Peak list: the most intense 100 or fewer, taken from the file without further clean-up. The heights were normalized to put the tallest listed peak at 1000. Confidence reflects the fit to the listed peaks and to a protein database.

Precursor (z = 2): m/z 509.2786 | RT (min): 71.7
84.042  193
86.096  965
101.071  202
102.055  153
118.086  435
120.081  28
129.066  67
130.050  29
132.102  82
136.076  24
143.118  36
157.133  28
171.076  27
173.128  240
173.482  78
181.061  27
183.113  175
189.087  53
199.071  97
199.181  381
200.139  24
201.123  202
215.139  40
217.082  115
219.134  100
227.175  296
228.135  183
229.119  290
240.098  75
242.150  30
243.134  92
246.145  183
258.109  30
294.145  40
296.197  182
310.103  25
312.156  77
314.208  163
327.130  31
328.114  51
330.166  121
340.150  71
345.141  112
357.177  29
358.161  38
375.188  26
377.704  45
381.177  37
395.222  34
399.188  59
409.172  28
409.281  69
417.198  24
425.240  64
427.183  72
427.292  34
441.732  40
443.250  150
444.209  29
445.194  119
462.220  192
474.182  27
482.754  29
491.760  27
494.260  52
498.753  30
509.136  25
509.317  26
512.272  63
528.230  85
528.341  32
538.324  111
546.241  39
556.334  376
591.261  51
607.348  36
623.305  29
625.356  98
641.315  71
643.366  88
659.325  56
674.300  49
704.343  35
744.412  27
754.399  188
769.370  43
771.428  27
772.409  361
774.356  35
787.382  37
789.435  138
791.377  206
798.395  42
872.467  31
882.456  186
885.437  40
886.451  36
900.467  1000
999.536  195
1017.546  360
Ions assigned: [(900.467, "b8"), (86.096, "Imm-L/I"), (118.086, "y1"), (199.181, "a2"), (556.334, "b5"), (772.409, "b7"), (1017.546, "precursor"), (227.175, "b2"), (229.119, "y2-NH3"), (173.128, "internal LS-CO"), (791.377, "y7"), (101.071, "Imm-Q"), (201.123, "internal LS"), (462.220, "y4"), (754.399, "b7-H2O"), (882.456, "b8-H2O"), (228.135, "y2-H2O"), (246.145, "y2"), (296.197, "b3-H2O"), (183.113, "internal LS-H2O"), (314.208, "b3"), (102.055, "Imm-E"), (443.250, "internal LSLE"), (330.166, "internal SLE"), (445.194, "y4-NH3"), (217.082, "internal ES"), (345.141, "internal SEQ"), (538.324, "b5-H2O"), (625.356, "b6-H2O"), (199.071, "internal ES-H2O"), (243.134, "internal LE"), (643.366, "b6"), (312.156, "internal SLE-H2O"), (240.098, "internal EQ-H2O"), (409.281, "b4-H2O"), (189.087, "internal ES-CO"), (591.261, "y5"), (215.139, "internal LE-CO"), (358.161, "y3-NH3"), (886.451, "y8-H2O"), (774.356, "y7-NH3"), (704.343, "y6"), (427.292, "b4"), (528.341, "a5"), (327.130, "internal SEQ-H2O"), (872.467, "a8"), (258.109, "internal EQ"), (357.177, "y3-H2O"), (444.209, "y4-H2O"), (744.412, "a7"), (474.182, "internal ESEQ"), (375.188, "y3"), (417.198, "internal SLES")]
Call: ILSLESEQV - near certain
Formula: C44H76N10O17 | Explained intensity: 78% | Source protein: Nucleoporin Nup37 (NUP37, Q8NFH4) | Neutral mass: 1016.543 Da

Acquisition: This sample is of Homo sapiens origin. Sample details: run type: fraction series; strain: SK-N-MC expressing HLA-A*02:01; material: cells; health: Ewing sarcoma; treatment: untreated; extract: HLA class I peptides (bb7.2 immunoprecipitation); fraction: 10. Peptides analyzed as is, no protease digest. Mass spectrometer: Orbitrap Fusion.